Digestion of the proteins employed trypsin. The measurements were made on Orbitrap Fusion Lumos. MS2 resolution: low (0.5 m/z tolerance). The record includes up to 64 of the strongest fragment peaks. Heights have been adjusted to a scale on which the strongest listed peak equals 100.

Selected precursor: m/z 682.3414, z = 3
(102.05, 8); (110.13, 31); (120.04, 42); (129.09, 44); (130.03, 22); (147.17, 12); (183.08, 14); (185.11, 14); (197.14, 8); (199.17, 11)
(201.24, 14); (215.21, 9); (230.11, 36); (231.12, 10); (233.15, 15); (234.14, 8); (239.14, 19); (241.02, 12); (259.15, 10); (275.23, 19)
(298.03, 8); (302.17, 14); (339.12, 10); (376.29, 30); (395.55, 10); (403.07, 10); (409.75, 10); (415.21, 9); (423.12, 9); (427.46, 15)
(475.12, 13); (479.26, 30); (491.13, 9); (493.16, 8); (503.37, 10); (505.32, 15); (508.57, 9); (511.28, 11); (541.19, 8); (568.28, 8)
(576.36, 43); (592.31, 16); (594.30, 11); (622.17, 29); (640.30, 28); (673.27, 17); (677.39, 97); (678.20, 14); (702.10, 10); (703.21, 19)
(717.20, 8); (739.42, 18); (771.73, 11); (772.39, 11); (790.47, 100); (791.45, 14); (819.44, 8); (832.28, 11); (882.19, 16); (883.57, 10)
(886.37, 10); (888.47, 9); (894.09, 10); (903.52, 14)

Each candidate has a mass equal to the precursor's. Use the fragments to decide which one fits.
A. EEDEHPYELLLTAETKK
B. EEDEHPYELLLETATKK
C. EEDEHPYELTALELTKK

Result: A, EEDEHPYELLLTAETKK.

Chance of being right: 0.99
Fragment ions: 147.17: y1; 275.23: y2; 376.29: y3; 505.32: y4; 576.36: y5; 677.39: y6; 790.47: y7; 903.52: y8; 894.09: y15^2; 259.15: b2; 640.30: b5; 129.09: y1-H2O; 102.05: a1; 110.13: imm(H); 678.20: y6 isotope; 791.45: y7 isotope